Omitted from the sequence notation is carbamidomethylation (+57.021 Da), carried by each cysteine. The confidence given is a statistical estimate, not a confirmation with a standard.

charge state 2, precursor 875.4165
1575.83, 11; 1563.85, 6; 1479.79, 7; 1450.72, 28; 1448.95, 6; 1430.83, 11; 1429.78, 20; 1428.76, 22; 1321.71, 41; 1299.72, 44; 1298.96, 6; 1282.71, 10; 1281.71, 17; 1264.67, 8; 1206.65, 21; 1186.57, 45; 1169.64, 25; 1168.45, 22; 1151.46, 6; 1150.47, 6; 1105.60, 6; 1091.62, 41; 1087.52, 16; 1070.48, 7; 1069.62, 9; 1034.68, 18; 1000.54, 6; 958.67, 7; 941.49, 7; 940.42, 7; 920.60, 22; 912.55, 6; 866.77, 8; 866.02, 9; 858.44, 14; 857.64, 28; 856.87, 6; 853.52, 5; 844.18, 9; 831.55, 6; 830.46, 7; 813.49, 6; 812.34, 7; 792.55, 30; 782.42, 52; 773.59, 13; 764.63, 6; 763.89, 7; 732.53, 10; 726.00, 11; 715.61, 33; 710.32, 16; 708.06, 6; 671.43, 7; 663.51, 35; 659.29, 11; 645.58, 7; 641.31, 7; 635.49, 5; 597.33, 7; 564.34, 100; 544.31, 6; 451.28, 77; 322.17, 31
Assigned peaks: 322.17 [y2 +FR], 451.28 [y3 +E], 564.34 [y4 +I], 663.51 [y5 +V], 792.55 [y6 +E], 920.60 [y7 +Q], 1034.68 [y8 +N], 1091.62 [y9 +G], 1206.65 [y10 +D], 1321.71 [y11 +D], 1450.72 [y12 +E], 726.00 [y12++], 1563.85 [y13 +I], 782.42 [y13++], 544.31 [b5], 659.29 [b6 +D], 830.46 [b8 +GN], 958.67 [b9 +Q], 1087.52 [b10 +E], 1186.57 [b11 +V], 1299.72 [b12 +I], 1428.76 [b13 +E], 1575.83 [b14 +F], 645.58 [y5-H2O], 773.59 [y13-H2O++], 641.31 [b6-H2O], 812.34 [b8-H2O], 940.42 [b9-H2O], 1069.62 [b10-H2O], 1169.64 [b11-NH3], 1281.71 [b12-H2O], 1282.71 [b12-H2O 13C], 1429.78 [b13 13C]
Match: SVIEDDGNQEVIEFR
Conf.: 99%
Other candidates: nothing close
Modified residues: none | Elemental formula: C74H116N20O29 | Calculated monoisotopic mass: 1748.8217 Da | Mass error: -1.9 ppm | Intensity explained: 73% | Bond coverage: 13 of 14 | From protein: Uncharacterized beta-barrel protein YwiB (ywiB, O07624) | Species: Bacillus subtilis

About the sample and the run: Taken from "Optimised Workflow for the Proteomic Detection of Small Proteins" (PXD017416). The specimen is from Bacillus subtilis subsp. subtilis str. 168. Conditions of this sample: strain: 168 trp+; material: cells; extract: trypsin digest; method: LTQ Orbitrap Elite, CID. Proteins were proteolysed with trypsin. Fragmentation method: CID. Fragment tolerance: 0.5 m/z.